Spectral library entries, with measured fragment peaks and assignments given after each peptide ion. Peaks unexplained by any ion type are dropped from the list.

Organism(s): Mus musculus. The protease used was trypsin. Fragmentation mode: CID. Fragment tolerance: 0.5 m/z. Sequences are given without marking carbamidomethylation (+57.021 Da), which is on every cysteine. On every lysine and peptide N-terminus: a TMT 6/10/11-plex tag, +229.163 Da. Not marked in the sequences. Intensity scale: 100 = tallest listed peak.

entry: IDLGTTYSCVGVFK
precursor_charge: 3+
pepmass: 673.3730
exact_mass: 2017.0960
Mz: [376.22, 377.19, 458.21, 459.18, 497.28, 523.28, 524.32, 540.75, 611.92, 622.23, 623.22, 679.28, 680.36, 699.02, 739.28, 748.63, 778.34, 822.18, 993.35, 994.42]
rel_int: [19, 5, 12, 4, 2, 50, 13, 3, 9, 6, 2, 20, 7, 29, 3, 100, 2, 36, 3, 2]
assignment: ["y1", "y1 M+1", "b2", "b2 M+1", "b7(2+)", "y2", "y2 M+1", "b8(2+)", "b9-18(2+)", "y3", "y3 M+1", "y4", "y4 M+1", "b11(2+)", "b12-18(2+)", "b12(2+)", "y5", "b13(2+)", "b7", "b7 M+1"]
Assignment confidence: firm